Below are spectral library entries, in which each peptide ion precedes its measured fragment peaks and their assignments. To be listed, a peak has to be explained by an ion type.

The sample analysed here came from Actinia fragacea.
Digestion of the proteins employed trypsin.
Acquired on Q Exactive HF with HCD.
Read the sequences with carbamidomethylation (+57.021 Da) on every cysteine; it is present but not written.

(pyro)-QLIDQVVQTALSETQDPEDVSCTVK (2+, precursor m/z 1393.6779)
244.093 : 11% = internal-DQ
338.208 : 14% = b3
357.177 : 10% = internal-IDQ
453.234 : 16% = b4
470.263 : 8% = internal-LIDQ
507.259 : 12% = y4
581.293 : 52% = b5
594.292 : 32% = y5
652.365 : 16% = a6
662.350 : 5% = b6-18
680.361 : 100% = b6
693.358 : 13% = y6
779.427 : 29% = b7
808.390 : 6% = y7
990.523 : 19% = b9-18
991.524 : 27% = b9-17
1008.530 : 9% = b9
1034.480 : 72% = y9
1061.557 : 16% = b10-18
1149.513 : 20% = y10
1378.618 : 19% = y12
1507.647 : 9% = y13
1508.660 : 10% = y13 isotope
1594.675 : 25% = y14
1707.761 : 12% = y15
1778.806 : 8% = y16
1879.834 : 8% = y17
Certainty: firm, 99%

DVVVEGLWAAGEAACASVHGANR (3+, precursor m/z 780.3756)
110.071 : 6% = imm. H
159.091 : 36% = imm. W
171.149 : 14% = internal-VV-28
175.119 : 8% = y1
187.071 : 10% = internal-EG
187.107 : 67% = a2
199.143 : 11% = internal-VV
201.123 : 17% = internal-VE-28
215.102 : 100% = b2
229.117 : 13% = internal-VE
258.107 : 10% = internal-AGE
286.139 : 7% = internal-VEG
300.154 : 6% = internal-EGL
314.169 : 83% = b3
328.185 : 6% = internal-VVE
329.143 : 8% = internal-AAGE
357.191 : 8% = internal-GLW
399.222 : 6% = internal-VEGL
413.238 : 15% = b4
417.218 : 33% = y4
428.226 : 6% = internal-GLWA
486.227 : 6% = y9^2+
554.276 : 33% = y5
557.266 : 9% = y11^2+
650.291 : 22% = y13^2+
653.348 : 10% = y6
685.809 : 31% = y14^2+
721.328 : 25% = y15^2+
740.376 : 27% = y7
805.860 : 8% = y16-17^2+
811.413 : 20% = y8
814.368 : 28% = y16^2+
899.422 : 14% = y18^2+
954.934 : 6% = y19-18^2+
955.434 : 11% = y19-17^2+
963.942 : 14% = y19^2+
971.440 : 34% = y9
1042.478 : 32% = y10
1113.515 : 30% = y11
1242.558 : 8% = y12
1299.582 : 40% = y13
1370.618 : 32% = y14
1441.656 : 17% = y15
Certainty: firm, 99%

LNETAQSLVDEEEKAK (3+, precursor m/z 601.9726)
101.071 : 32% = imm. Q
102.055 : 29% = imm. E
129.103 : 78% = y1-18
130.087 : 16% = y1-17
147.113 : 31% = y1
200.139 : 20% = a2
201.124 : 29% = y2-17
211.108 : 35% = b2-17
218.150 : 18% = y2
228.135 : 62% = b2
301.151 : 16% = internal-TAQ
346.245 : 20% = y3
357.177 : 26% = b3
475.287 : 19% = y4
604.330 : 18% = y5
629.320 : 17% = y11-18^2+
629.816 : 28% = y11-17^2+
657.326 : 20% = b6
673.843 : 22% = y12^2+
715.361 : 17% = y6-18
724.367 : 15% = y13^2+
724.866 : 18% = y13^2+ isotope
726.337 : 15% = b7-18
733.374 : 29% = y6
788.888 : 15% = y14^2+
848.398 : 96% = y7
947.466 : 100% = y8
1060.551 : 35% = y9
1147.582 : 66% = y10
1258.615 : 15% = y11-17
Certainty: firm, 99%

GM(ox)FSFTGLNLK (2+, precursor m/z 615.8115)
104.053 : 14% = imm. M
120.080 : 100% = imm. F
129.102 : 16% = y1-18
130.086 : 6% = y1-17
141.065 : 14% = b2-64
147.112 : 16% = y1
205.063 : 34% = b2
260.196 : 8% = y2
357.211 : 10% = y3-17
374.238 : 29% = y3
386.202 : 18% = internal-TGLN
544.342 : 16% = y5
645.389 : 19% = y6
792.460 : 20% = y7
879.490 : 25% = y8
1026.555 : 30% = y9
Certainty: firm, 99%